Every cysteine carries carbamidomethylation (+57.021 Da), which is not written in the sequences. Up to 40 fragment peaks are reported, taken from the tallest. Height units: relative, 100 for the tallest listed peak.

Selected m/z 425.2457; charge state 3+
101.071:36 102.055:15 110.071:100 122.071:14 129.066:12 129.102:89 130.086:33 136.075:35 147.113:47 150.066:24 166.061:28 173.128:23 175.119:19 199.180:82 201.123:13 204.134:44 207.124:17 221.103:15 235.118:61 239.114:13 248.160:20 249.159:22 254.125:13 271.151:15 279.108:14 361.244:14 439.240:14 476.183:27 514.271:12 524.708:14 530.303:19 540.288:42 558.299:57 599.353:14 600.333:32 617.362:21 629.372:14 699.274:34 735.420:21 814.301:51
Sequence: NRVSTVQQLTK
How sure: 99%
PTMs: none
Molecular formula: C53H96N18O18
Precursor mass error: +0.2 ppm
Explained intensity: 39%
Cleavages seen: 6 of 10
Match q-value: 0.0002
Observed mass: 1272.715 Da
Order not fixed by the main ion series: N1-R2, V3-T5
Peak assignments:
* 101.071 = immonium Q
* 129.102 = y1-H2O
* 130.086 = y1-NH3
* 147.113 = y1
* 248.160 = y2
* 254.125 = b2-NH3
* 271.151 = b2
* 361.244 = y3
* 439.240 = b4-H2O
* 530.303 = a5
* 540.288 = b5-H2O
* 558.299 = b5
* 599.353 = y5-H2O
* 600.333 = y5-NH3
* 617.362 = y5

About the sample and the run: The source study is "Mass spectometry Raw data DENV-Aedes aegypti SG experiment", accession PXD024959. Organisms in this study: Aedes aegypti and Dengue virus. DENV2 virions grown in C6/36 cells, sucrose-gradient purified, incubated 1 h at 30 °C with or without salivary gland extract, re-purified, heat inactivated, precipitated, trypsin digested; LC-MS/MS on Orbitrap; Mascot/Scaffold search. Peptides were generated by digestion with trypsin.